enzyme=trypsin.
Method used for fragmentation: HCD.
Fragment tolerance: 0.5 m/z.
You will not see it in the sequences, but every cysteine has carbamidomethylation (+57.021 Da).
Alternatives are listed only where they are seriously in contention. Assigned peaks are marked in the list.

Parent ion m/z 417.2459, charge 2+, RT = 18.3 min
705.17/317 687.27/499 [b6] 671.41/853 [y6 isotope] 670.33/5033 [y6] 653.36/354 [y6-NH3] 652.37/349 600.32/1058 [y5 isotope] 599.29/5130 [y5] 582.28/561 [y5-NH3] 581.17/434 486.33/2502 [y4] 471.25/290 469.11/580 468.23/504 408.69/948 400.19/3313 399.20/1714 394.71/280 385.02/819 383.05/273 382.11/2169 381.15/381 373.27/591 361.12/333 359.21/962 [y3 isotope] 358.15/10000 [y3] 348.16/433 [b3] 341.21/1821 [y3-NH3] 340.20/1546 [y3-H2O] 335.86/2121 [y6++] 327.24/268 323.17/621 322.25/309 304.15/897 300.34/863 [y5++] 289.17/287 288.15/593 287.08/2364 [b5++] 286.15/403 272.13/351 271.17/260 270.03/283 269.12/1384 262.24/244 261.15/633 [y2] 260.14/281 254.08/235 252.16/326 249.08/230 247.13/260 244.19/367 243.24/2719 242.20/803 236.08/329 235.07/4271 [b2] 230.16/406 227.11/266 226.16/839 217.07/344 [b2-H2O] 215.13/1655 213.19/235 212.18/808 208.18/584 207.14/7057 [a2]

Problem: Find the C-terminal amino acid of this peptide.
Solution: K (lysine).

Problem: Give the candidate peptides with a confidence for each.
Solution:
  YALKPNK, probability 90%

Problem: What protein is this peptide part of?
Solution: Uncharacterized protein YjcM (yjcM, O31635), residues 270 to 276.

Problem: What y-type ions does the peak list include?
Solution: y2, y3, y4, y5 and y6.

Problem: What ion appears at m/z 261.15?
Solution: Identity of m/z 261.15: y2 - the last 2 residues (NK), charge 1+.